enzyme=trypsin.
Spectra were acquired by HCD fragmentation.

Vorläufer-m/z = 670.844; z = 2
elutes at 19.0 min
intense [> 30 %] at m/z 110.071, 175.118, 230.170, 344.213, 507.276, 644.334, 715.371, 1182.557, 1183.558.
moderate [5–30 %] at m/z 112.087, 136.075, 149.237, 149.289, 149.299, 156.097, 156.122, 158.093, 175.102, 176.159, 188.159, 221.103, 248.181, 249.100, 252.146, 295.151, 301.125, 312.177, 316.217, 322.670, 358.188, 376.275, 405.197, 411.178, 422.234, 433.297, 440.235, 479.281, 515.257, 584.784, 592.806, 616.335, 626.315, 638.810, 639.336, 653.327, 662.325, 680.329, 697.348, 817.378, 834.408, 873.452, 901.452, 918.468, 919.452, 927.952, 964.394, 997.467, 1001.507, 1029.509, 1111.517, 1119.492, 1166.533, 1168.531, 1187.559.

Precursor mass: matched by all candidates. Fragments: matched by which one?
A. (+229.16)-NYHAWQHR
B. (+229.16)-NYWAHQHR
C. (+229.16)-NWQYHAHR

A ((+229.16)-NYHAWQHR). For the b and y ions, the match counts are 15 for A, 10 for B and 6 for C.

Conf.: almost certain
Fragment assignments:
whole tag: 230.17
y1: 175.12
b1: 344.21
b4: 715.37
b3: 644.33
immonium H: 110.07
b2: 507.28
y2-NH3: 295.15
y6: 834.41
a2: 479.28
b6: 1029.51
y5: 697.35
y4: 626.32
b5: 901.45
y7: 997.47
a1: 316.22
y1-NH3: 158.09
y2: 312.18
precursor-NH3++: 662.33
a3: 616.34
b6++: 515.26
a5: 873.45
y6-NH3: 817.38
b4++: 358.19
y5-NH3: 680.33
immonium Y: 136.08
a6: 1001.51
y3: 440.24
immonium R-NH3: 112.09